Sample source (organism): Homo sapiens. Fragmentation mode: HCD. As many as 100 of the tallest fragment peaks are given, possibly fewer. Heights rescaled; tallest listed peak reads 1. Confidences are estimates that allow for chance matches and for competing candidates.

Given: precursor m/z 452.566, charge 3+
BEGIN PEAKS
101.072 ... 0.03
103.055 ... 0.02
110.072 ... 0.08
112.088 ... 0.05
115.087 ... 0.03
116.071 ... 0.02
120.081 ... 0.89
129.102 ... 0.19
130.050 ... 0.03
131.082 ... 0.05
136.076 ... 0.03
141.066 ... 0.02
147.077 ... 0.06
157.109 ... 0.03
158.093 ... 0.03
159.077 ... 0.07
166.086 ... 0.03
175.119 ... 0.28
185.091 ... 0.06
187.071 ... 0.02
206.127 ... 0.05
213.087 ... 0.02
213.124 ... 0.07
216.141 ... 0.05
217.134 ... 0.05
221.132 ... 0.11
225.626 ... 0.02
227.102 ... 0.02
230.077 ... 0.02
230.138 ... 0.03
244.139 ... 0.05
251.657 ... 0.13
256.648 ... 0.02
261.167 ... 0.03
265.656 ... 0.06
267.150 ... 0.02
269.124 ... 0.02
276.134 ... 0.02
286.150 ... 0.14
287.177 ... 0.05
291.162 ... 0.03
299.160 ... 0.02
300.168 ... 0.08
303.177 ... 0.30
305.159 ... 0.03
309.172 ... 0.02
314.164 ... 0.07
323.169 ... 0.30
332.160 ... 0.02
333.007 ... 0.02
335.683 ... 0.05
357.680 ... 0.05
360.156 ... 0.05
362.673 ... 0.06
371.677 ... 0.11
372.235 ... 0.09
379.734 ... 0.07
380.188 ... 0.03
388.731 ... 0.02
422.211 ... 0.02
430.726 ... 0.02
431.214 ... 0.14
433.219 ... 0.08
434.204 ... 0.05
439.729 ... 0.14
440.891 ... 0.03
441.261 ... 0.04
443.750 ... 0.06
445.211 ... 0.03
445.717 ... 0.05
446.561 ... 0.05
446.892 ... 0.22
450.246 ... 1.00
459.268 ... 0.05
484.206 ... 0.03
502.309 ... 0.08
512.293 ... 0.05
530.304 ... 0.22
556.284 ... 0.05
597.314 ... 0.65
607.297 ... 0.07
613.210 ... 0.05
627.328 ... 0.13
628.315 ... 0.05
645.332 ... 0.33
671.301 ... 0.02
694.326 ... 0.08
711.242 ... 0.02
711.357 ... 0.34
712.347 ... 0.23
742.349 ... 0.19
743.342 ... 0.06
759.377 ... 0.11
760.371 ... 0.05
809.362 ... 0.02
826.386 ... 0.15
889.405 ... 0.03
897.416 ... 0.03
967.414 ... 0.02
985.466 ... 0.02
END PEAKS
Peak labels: 101.072 [imm Q], 112.088 [imm R-NH3], 120.081 [imm F], 131.082 [SA-CO internal], 141.066 [SA-H2O internal], 157.109 [y1-H2O], 158.093 [y1-NH3], 159.077 [SA internal], 175.119 [y1], 187.071 [AD internal], 221.132 [b4-H2O++], 225.626 [y3++], 230.077 [DN internal], 230.138 [b4++], 244.139 [b2], 256.648 [b5-H2O++], 265.656 [b5++], 276.134 [FQ internal], 286.150 [y2-NH3], 299.160 [y4++], 303.177 [y2], 314.164 [b6-H2O++], 323.169 [b6++], 371.677 [b7-NH3++], 372.235 [b3], 380.188 [b7++], 433.219 [y3-NH3], 441.261 [b4-H2O], 445.211 [b8-NH3++], 446.561 [precursor-H2O+++], 446.892 [precursor-NH3+++], 450.246 [y3], 459.268 [b4], 502.309 [a5], 512.293 [b5-H2O], 530.304 [b5], 597.314 [y4], 627.328 [b6-H2O], 645.332 [b6], 694.326 [y5-NH3], 711.357 [y5], 742.349 [b7-NH3], 759.377 [b7], 809.362 [y6-NH3], 826.386 [y6], 897.416 [y7]
First choice: RSKSADNFFQR
Conf.: 99%
Modifications: none; Calculated monoisotopic mass: 1354.6742 Da; Bonds covered: 9 of 10; From protein: SH3 and cysteine-rich domain-containing protein (STAC, Q99469); Position in protein: 53-63; Taxon: Homo sapiens